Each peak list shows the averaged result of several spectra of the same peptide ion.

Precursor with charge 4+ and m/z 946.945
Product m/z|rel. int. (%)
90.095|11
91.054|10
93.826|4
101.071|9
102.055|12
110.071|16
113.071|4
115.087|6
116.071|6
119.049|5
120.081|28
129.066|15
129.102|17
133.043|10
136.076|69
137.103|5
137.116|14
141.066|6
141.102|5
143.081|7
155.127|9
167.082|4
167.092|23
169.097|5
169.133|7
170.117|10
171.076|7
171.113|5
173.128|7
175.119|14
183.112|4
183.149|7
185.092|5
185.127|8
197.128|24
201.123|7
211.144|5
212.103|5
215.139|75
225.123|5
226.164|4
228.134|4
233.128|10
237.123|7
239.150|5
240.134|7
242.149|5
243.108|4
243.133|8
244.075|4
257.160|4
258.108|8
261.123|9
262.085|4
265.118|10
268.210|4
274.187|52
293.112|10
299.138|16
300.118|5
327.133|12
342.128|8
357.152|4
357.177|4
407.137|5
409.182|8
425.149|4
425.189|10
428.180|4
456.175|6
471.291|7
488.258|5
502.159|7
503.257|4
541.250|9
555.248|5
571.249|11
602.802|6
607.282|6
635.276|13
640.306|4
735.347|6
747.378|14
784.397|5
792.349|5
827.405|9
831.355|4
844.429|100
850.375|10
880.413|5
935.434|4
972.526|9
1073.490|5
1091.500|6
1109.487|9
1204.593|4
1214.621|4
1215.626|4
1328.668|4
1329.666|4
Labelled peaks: y1 175.119, y2 274.187, y4 503.257, y6 747.378, y7 844.429, y8 972.526, y10 1214.621, y11 1328.668, b2 243.133, b9 1091.500, y2-17 257.160, y7-17 827.405, b2-18 225.123, b9-18 1073.490, a1 102.055, a2 215.139, int. IP-28 183.149, int. IP 211.144, int. IN 228.134, int. PY-28 233.128, int. NQ 243.108, int. PY 261.123, int. YE-28 265.118, int. YE 293.112, int. YY-28 299.138, int. YY 327.133, int. PDE 342.128, int. NNQ 357.152, int. EIN 357.177, int. CTY(+57.02)-18 407.137, int. H(+57.02)VD 409.182, int. CTY(+57.02) 425.149, int. YYE 456.175, int. PPFND 571.249, int. PDEVH(+57.02) 635.276, immonium Q 101.071, immonium H 110.071, immonium F 120.081, immonium Y 136.076, y10 isotope 1215.626, y11 isotope 1329.666
Best match: EIPDEVH(+57.02)VDPYLCTY(+57.02)YYEINNQKPPFNDVR [weak, 50%] / EIPDE(+57.02)VHVDPYLCTY(+57.02)YYEINNQKPPFNDVR [very weak, 15%] / EIPD(+57.02)EVHVDPYLCTY(+57.02)YYEINNQKPPFNDVR [very weak, 15%] / EIPDEVHVD(+57.02)PYLCTY(+57.02)YYEINNQKPPFNDVR [very weak, 10%]
Localization is not certain.
Source protein: Periplasmic oligopeptide-binding protein OppA (oppA, P23843); Protein positions: 285-314; Protein's organism: Escherichia coli

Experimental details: The sample comes from Escherichia coli. The fragmentation method was HCD.